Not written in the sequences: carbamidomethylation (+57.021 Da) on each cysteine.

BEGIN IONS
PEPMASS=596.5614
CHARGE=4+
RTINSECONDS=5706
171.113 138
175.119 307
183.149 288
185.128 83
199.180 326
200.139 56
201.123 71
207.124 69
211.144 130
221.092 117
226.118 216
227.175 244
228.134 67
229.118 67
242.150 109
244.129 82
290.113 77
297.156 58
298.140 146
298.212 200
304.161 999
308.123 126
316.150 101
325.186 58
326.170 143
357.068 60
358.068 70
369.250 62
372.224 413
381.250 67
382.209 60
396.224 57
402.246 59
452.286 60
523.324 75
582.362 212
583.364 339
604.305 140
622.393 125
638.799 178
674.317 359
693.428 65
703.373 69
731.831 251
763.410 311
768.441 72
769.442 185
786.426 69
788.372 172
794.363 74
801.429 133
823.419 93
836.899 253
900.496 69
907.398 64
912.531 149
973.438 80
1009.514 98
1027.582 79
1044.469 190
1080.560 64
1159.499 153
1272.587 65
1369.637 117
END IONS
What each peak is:
- y1+, 175.119
- y2+, 304.161
- y6+, 794.363
- y10++, 638.799
- y11++, 674.317
- y12++, 731.831
- y13++, 788.372
- y14++, 836.899
- b2+, 227.175
- b3+, 298.212
- b7-H2O+, 622.393
- b8-H2O+, 693.428
- b16-H2O++, 786.426
- a2+, 199.180
- AAT-H2O internal, 226.118
- AVA internal, 242.150
- AAT internal, 244.129
- PLD internal, 326.170
Top candidate: LLAVAATAPLDAPNRDEVFDER
Confidence in the match: 90%
Competing matches: n/a
Molecular formula: C104H167N29O35; Theoretical neutral mass: 2382.2179 Da; Share of listed intensity explained: 44%; Bonds covered: 10 of 21; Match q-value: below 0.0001; Neutral mass: 2382.216 Da; Order not shown by the fragments: V4-A8, P13-D16, E17-D20

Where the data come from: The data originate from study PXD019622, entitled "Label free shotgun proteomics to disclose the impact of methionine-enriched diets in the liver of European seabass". Species sampled: Dicentrarchus labrax. Experimental condition: material: liver; time: 85 days of feeding. Protease: trypsin. Spectra were acquired on Q Exactive.